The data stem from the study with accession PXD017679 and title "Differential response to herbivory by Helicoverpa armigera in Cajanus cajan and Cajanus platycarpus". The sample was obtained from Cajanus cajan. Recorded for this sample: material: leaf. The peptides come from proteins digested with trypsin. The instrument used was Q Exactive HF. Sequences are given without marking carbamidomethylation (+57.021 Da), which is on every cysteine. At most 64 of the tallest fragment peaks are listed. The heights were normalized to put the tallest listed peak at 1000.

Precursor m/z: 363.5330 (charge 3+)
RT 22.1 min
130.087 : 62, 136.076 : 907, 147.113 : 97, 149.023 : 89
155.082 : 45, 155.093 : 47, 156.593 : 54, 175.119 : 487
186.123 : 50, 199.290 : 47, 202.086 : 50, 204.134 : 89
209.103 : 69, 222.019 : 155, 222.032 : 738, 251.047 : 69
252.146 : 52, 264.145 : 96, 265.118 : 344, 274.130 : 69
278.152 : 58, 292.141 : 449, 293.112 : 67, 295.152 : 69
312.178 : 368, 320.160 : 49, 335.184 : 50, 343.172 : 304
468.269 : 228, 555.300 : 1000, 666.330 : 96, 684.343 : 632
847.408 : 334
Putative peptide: LKYESGVHR
Confidence: high
Calculated monoisotopic mass: 1087.5774 Da
Precursor error: -0.2 ppm
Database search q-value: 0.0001
Organism: Cajanus cajan
Stretches of unproven order: L1-K2, G6-V7
Fragment ions: 555.300 (y5) | 136.076 (immonium Y) | 684.343 (y6) | 175.119 (y1) | 312.178 (y2) | 265.118 (int. YE-CO) | 847.408 (y7) | 468.269 (y4) | 666.330 (y6-H2O) | 295.152 (y2-NH3) | 293.112 (int. YE) | 278.152 (y5++) | 156.593 (y2++)